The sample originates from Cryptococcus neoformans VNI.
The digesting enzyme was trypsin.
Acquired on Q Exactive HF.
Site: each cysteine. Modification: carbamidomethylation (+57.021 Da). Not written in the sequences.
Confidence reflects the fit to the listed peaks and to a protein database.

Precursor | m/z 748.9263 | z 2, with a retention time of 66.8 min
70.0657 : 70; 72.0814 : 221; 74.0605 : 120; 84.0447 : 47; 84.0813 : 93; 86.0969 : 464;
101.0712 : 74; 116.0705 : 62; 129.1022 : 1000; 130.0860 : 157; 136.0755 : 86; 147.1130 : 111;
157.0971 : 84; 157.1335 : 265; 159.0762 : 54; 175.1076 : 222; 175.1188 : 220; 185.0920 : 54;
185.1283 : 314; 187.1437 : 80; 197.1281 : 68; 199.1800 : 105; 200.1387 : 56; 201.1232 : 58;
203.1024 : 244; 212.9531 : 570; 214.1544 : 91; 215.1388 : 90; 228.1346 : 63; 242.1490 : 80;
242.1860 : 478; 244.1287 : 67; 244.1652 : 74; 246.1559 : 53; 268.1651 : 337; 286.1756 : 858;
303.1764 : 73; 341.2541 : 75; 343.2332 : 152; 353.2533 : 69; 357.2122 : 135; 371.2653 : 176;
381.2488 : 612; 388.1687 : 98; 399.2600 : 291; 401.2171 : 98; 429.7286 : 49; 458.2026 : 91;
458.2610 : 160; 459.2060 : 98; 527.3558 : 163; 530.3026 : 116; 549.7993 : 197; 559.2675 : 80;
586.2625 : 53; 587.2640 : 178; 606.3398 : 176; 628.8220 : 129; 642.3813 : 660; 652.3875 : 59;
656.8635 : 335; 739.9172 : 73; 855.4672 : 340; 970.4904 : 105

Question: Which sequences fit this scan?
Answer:
  AITLKDPVENLGAR [very strong, 99%]

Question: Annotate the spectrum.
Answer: y1 +R (175.1188), y2 +A (246.1559), y3 +G (303.1764), y5 +NL (530.3026), y8 +PVE (855.4672), y9 +D (970.4904), y10++ +K (549.7993), y11++ +L (606.3398), y12++ +T (656.8635), b2 +AI (185.1283), b3 +T (286.1756), b4 +L (399.2600), b5 +K (527.3558), b6 +D (642.3813), b3-H2O (268.1651), b4-H2O (381.2488), a2 (157.1335), a4 (371.2653), precursor-H2O++ (739.9172), int. IT-CO (187.1437), int. PV (197.1281), int. NL-CO (200.1387), int. IT (215.1388), int. NL (228.1346), int. LGA (242.1490), int. LK (242.1860), int. KD (244.1287), int. TLK (343.2332), int. LKD (357.2122), int. TLKD (458.2610), imm(P) (70.0657), imm(V) (72.0814), imm(T) (74.0605), imm(E-H2O) (84.0447), imm(K-NH3) (84.0813), imm(L/I) (86.0969)

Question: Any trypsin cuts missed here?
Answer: Total missed: 1 (after K5).

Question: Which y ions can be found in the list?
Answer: y1, y2, y3, y5, y8, y9, y10, y11 and y12.